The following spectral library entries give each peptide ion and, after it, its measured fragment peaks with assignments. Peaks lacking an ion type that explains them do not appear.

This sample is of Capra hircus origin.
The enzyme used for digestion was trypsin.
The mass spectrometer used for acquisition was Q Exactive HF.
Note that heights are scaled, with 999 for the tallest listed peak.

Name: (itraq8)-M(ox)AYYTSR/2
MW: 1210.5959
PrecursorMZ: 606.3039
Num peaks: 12
112.087 645 imm R-NH3
136.076 700 imm Y
158.093 285 y1-NH3
175.119 999 y1
244.142 160 y2-H2O
245.126 303 y2-NH3
262.152 303 y2
346.174 214 y3-NH3
526.265 167 y4
622.348 255 b3-CH4SO
689.327 256 y5
760.366 500 y6
Match confidence: confident, 99%

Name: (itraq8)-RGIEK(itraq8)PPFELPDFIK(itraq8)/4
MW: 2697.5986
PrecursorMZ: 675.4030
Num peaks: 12
360.155 160 int PDF
430.608 384 b6+++
451.315 999 y1
471.225 151 int PPFE
511.982 160 b8+++
554.995 400 b9+++
564.397 187 y2
588.363 118 b5-NH3++
596.882 320 b5++
711.464 154 y3
760.465 128 b4
831.990 277 b9++
Match confidence: confident, 99%